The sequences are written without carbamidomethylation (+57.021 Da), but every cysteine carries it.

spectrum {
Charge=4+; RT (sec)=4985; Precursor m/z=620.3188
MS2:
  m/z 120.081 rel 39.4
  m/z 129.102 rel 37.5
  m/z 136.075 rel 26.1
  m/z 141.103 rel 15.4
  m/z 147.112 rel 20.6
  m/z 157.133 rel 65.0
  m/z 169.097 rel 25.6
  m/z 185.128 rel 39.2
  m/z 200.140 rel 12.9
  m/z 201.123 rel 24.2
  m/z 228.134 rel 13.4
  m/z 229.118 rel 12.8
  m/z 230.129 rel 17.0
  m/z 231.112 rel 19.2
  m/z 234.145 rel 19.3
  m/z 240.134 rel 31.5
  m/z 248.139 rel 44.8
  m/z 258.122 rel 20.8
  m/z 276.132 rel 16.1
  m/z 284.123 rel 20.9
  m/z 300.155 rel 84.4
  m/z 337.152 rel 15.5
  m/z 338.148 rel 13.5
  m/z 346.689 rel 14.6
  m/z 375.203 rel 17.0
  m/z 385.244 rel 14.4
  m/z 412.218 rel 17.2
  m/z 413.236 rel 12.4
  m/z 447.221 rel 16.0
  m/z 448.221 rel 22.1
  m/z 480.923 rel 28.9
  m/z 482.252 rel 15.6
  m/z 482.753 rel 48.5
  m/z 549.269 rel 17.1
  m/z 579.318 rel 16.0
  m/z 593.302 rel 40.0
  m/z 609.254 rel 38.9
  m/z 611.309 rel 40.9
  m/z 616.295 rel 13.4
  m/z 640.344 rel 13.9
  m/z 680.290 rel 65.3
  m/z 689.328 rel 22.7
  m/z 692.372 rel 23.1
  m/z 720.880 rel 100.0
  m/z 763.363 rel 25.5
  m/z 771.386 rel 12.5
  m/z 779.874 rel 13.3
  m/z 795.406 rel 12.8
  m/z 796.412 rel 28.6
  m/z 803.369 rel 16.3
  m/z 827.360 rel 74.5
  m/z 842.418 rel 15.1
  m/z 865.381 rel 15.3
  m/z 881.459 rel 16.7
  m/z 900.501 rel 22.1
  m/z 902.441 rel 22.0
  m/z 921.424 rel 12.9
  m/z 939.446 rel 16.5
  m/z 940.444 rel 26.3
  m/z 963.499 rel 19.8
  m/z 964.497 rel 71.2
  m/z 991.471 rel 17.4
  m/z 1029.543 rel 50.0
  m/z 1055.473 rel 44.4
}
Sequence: EHVGVAVSCVPADKPLDDELLSK
Estimated confidence: fairly high
Molecular formula: C107H176N28O37S | Precursor error: -0.4 ppm | Explained intensity: 21% | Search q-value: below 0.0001 | Measured neutral mass: 2477.246 Da
Peaks accounted for: {"147.11": "y(1)", "234.15": "y(2)", "1029.54": "y(9)", "579.32": "y(10) 2+", "720.88": "y(13) 2+", "480.92": "y(13) 3+", "593.30": "b(6)", "692.37": "b(7)", "346.69": "b(7) 2+", "129.10": "y(1)-H2O", "921.42": "b(9)-H2O"}

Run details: Digest: trypsin. Fragment ions were generated by HCD.